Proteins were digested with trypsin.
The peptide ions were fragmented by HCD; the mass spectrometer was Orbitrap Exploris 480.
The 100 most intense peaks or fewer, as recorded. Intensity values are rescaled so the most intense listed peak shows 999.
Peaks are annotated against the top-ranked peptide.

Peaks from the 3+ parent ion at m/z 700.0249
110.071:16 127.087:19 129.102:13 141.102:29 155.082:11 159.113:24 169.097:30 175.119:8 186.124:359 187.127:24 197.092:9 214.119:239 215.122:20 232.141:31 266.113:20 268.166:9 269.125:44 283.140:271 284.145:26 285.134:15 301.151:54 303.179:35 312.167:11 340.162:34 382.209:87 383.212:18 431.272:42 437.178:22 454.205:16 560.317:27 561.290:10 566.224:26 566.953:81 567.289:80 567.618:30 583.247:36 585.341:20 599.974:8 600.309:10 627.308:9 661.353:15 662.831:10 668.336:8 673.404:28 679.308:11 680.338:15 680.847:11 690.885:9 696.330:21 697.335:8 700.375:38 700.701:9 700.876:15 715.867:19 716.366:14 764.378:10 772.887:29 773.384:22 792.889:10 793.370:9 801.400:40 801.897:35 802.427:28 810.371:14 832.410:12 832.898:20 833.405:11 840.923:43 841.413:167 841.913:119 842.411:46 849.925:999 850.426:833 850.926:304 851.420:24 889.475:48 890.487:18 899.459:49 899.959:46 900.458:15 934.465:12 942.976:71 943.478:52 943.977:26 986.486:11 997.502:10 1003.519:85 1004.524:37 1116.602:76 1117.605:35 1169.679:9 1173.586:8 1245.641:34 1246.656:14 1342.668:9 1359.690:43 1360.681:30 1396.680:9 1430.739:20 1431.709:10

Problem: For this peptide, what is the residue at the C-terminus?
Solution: R = arginine.

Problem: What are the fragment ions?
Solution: y1 +R = 175.119, y2 +G = 232.141, y3 +A = 303.179, y4 +K = 431.272, y5 +E = 560.317, y6 +L = 673.404, y8 +SE = 889.475, y9 +N = 1003.519, y10 +L = 1116.602, y11 +E = 1245.641, y12 +N = 1359.690, y13^2+ +A = 715.867, y14^2+ +N = 772.887, y15^2+ +G = 801.400, y16^2+ +P = 849.925, y17^2+ +V = 899.459, y17^3+ = 599.974, y18^2+ +S = 942.976, b2 +NV = 214.119, b3 +S = 301.151, b7 = 668.336, y9-NH3 = 986.486, y12-NH3 = 1342.668, y14-NH3^2+ = 764.378, y15-NH3^2+ = 792.889, y16-H2O^2+ = 840.923, y16-NH3^2+ = 841.413, y18-NH3^2+ = 934.465, b2-NH3 = 197.092, b3-H2O = 283.140, b4-H2O = 382.209, a2 = 186.124, internal PG-CO = 127.087, internal PG = 155.082, internal PGN = 269.125, internal PGNA = 340.162, internal PGNAN = 454.205, internal PGNANE = 583.247, a2 M+1 = 187.127, b2 M+1 = 215.122, b3-H2O M+1 = 284.145, b4-H2O M+1 = 383.212, y17^3+ M+1 = 600.309, y13^2+ M+1 = 716.366, y14^2+ M+1 = 773.384, y15^2+ M+1 = 801.897, y16-NH3^2+ M+1 = 841.913, y16-NH3^2+ M+2 = 842.411, y16^2+ M+1 = 850.426, y16^2+ M+2 = 850.926, y17^2+ M+1 = 899.959, y17^2+ M+2 = 900.458, y18^2+ M+1 = 943.478, y18^2+ M+2 = 943.977, y9 M+1 = 1004.524, y10 M+1 = 1117.605

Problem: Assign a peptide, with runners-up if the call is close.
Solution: NVSVPGNANELNSELEKAGR
Estimated confidence: 0.99